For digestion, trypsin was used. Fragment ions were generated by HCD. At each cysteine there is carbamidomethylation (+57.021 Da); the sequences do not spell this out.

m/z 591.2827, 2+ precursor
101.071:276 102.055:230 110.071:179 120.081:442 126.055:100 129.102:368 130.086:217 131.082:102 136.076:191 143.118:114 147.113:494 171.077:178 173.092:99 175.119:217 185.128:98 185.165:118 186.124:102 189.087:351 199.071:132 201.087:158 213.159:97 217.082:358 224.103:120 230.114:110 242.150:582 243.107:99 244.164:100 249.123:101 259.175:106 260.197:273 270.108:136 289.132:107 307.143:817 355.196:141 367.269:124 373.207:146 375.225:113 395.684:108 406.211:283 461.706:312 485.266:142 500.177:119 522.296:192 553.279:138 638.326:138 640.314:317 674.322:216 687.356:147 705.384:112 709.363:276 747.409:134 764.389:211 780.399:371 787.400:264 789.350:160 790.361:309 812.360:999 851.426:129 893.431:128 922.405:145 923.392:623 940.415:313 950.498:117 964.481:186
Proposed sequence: GAIQGDSFVCK, very strong, 99%
Elemental formula: C50H80N14O17S | Calculated mass: 1180.5547 Da | Precursor error: -3.2 ppm | Share of listed intensity explained: 46% | Precursor neutral mass: 1180.551 Da | Termini: one end was not made by the enzyme | Residues the ladder does not order: G1-I3, G5-D6
Peak assignments:
101.071 276 a2
102.055 230 n/a
110.071 179 n/a
120.081 442 immonium F
126.055 100 n/a
129.102 368 y1-H2O
130.086 217 y1-NH3
131.082 102 n/a
136.076 191 n/a
143.118 114 n/a
147.113 494 y1
171.077 178 n/a
173.092 99 n/a
175.119 217 n/a
185.128 98 int(AI)
185.165 118 n/a
186.124 102 n/a
189.087 351 n/a
199.071 132 n/a
201.087 158 n/a
213.159 97 n/a
217.082 358 n/a
224.103 120 n/a
230.114 110 n/a
242.150 582 b3
243.107 99 n/a
244.164 100 n/a
249.123 101 n/a
259.175 106 n/a
260.197 273 n/a
270.108 136 n/a
289.132 107 y2-H2O
307.143 817 y2
355.196 141 n/a
367.269 124 n/a
373.207 146 n/a
375.225 113 n/a
395.684 108 n/a
406.211 283 y3
461.706 312 y8-H2O 2+
485.266 142 n/a
500.177 119 n/a
522.296 192 n/a
553.279 138 y4
638.326 138 n/a
640.314 317 y5
674.322 216 n/a
687.356 147 n/a
705.384 112 n/a
709.363 276 n/a
747.409 134 n/a
764.389 211 n/a
780.399 371 n/a
787.400 264 n/a
789.350 160 n/a
790.361 309 n/a
812.360 999 y7
851.426 129 n/a
893.431 128 n/a
922.405 145 y8-H2O
923.392 623 y8-NH3
940.415 313 y8
950.498 117 n/a
964.481 186 n/a